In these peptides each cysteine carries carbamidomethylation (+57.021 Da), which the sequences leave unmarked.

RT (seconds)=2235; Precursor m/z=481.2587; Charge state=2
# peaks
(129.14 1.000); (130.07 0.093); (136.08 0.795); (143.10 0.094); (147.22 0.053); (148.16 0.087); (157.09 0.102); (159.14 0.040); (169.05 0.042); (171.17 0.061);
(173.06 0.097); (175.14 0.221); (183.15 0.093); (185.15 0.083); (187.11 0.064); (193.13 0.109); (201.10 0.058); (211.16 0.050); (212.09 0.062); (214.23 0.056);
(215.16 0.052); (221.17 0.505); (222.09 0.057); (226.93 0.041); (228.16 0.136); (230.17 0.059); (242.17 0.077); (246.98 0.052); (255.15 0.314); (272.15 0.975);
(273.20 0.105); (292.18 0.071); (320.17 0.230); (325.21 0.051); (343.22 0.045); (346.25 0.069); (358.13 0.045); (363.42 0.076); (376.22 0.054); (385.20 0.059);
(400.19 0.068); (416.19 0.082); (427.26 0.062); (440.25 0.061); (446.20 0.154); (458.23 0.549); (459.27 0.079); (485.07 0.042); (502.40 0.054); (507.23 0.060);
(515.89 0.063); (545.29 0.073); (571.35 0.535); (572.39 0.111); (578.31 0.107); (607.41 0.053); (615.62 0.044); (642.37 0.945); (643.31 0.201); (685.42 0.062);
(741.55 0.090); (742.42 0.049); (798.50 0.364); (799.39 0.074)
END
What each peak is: 175.14: y1+ +R, 272.15: y2+ +P, 458.23: y4+ +GE, 571.35: y5+ +L, 642.37: y6+ +A, 741.55: y7+ +V, 798.50: y8+ +G, 221.17: b2+ +YG, 320.17: b3+ +V, 157.09: y1-H2O+, 255.15: y2-NH3+, 440.25: y4-H2O+, 193.13: a2+, 292.18: a3+, 459.27: y4+ isotope, 572.39: y5+ isotope, 643.31: y6+ isotope, 742.42: y7+ isotope, 799.39: y8+ isotope
Candidates: {"YGVALGEPR": 0.99}
Modifications: none; Molecular formula: C43H68N12O13; Calculated monoisotopic mass: 960.5029 Da; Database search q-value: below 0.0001; Measured neutral mass: 960.503 Da; Residues whose order the peaks leave open: G6-E7

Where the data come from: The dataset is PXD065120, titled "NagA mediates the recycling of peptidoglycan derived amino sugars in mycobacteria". Sample origin: Mycolicibacterium smegmatis. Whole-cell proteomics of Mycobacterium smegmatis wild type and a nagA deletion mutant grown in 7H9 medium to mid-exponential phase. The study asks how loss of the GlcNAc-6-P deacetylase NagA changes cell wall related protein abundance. Recorded for this sample: material: whole cells; medium: Middlebrook 7H9; time: mid-exponential phase (OD600 0.8); genotype: wild type. Protease for the digest: trypsin. What were the spectra measured on? Orbitrap Fusion. Fragment m/z values are accurate only to about 0.5.